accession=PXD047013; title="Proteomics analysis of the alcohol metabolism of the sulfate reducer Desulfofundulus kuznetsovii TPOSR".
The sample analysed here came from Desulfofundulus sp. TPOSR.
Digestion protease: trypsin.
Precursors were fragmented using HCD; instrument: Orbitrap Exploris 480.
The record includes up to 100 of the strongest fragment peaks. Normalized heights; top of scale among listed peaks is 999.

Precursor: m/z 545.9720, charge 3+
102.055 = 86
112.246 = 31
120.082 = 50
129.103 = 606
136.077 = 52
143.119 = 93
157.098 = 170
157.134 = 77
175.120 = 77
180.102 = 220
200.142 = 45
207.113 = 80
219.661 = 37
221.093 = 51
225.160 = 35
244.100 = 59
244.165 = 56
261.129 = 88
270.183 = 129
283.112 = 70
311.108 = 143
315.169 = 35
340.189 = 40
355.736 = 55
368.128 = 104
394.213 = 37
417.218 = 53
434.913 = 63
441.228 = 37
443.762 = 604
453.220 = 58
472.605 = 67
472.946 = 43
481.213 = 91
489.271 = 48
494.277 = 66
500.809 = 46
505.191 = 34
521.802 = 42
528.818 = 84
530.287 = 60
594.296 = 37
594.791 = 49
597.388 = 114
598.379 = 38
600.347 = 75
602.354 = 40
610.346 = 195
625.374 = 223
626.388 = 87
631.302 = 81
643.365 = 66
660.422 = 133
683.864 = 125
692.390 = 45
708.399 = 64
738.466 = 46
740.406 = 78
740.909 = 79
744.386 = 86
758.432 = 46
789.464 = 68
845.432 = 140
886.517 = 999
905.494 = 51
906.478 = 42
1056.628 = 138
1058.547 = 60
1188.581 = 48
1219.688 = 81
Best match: GVLM[Oxidation]YGIPEFRLPK
Confidence in the match: 99%
Could also be: none
Mods: oxidation on M4
Theoretical neutral mass: 1634.8854 Da
Residues the ladder does not order: G1-V2, G6-I7, F10-L12, P13-K14
Peak annotations: {"102.055": "immonium E", "120.082": "immonium F", "129.103": "a2", "136.077": "immonium Y", "157.098": "b2", "221.093": "YG internal", "244.165": "y2", "261.129": "LM[Oxidation] internal", "270.183": "b3", "283.112": "M[Oxidation]Y-CO internal", "311.108": "M[Oxidation]Y internal", "340.189": "IPE internal", "368.128": "M[Oxidation]YG internal", "417.218": "b4", "443.762": "y7++", "481.213": "LM[Oxidation]YG internal", "528.818": "y9++", "610.346": "y10++", "660.422": "y5", "683.864": "y11++", "740.406": "y12++", "740.909": "y12++ isotope", "789.464": "y6", "886.517": "y7", "1056.628": "y9", "1219.688": "y10"}